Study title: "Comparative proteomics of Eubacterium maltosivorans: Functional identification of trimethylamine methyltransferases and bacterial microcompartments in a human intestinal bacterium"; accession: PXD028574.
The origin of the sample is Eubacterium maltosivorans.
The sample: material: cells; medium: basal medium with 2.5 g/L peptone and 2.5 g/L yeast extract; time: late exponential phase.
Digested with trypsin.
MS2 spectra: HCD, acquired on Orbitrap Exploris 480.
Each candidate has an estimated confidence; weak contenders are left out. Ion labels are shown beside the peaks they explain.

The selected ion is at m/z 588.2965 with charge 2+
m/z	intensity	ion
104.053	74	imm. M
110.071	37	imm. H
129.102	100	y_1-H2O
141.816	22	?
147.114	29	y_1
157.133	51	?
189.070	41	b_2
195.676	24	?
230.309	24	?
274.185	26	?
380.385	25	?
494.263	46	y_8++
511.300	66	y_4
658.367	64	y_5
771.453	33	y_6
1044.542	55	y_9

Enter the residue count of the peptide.
10 residues.

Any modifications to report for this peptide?
No, nothing to report.

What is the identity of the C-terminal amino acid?
Lysine [K].

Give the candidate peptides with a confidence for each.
{"MGSEIFHNLK": "99%"}

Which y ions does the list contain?
y1, y4, y5, y6, y8 and y9.

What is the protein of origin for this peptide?
Enolase (eno, A0A4P9C965), residues 181 to 190.